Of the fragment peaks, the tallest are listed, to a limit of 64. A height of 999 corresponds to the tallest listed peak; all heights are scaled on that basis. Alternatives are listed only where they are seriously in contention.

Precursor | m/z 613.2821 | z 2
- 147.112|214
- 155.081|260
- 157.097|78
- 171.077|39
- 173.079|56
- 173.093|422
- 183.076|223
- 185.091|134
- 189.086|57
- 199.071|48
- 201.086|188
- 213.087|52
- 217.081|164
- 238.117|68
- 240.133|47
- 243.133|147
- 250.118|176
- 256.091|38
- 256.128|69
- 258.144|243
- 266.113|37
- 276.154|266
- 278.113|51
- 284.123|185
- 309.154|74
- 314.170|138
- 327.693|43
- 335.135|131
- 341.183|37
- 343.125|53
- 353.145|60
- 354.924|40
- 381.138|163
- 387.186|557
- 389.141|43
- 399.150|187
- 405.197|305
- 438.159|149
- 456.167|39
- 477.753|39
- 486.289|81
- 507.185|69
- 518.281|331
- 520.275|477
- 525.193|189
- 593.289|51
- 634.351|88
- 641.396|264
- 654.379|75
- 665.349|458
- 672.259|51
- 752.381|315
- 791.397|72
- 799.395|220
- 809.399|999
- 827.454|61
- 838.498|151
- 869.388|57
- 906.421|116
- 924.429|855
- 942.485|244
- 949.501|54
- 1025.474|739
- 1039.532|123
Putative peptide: EATDGSFIEEK, 99%
Formula: C52H80N12O22
Precursor error: -1.1 ppm
Bond coverage: 9 of 10
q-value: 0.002
Neutral mass: 1224.550 Da
Specificity: one end was not made by the enzyme
Interpreted peaks:
- y1, 147.112
- y2, 276.154
- y3, 405.197
- y4, 518.281
- y5, 665.349
- y6, 752.381
- y7, 809.399
- y8, 924.429
- y9, 1025.474
- b2, 201.086
- y2-H2O, 258.144
- y3-H2O, 387.186
- y7-H2O, 791.397
- y8-H2O, 906.421
- b2-H2O, 183.076
- b3-H2O, 284.123
- b4-H2O, 399.150
- b5-H2O, 456.167
- a2, 173.093
- int. TD-CO, 189.086
- int. TD-H2O, 199.071
- int. TD, 217.081
- int. IE, 243.133

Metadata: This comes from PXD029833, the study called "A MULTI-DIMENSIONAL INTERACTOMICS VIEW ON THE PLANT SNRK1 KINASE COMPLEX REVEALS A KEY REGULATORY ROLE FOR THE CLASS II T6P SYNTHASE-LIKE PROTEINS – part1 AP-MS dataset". Sample organism: Arabidopsis thaliana. The protease here was trypsin.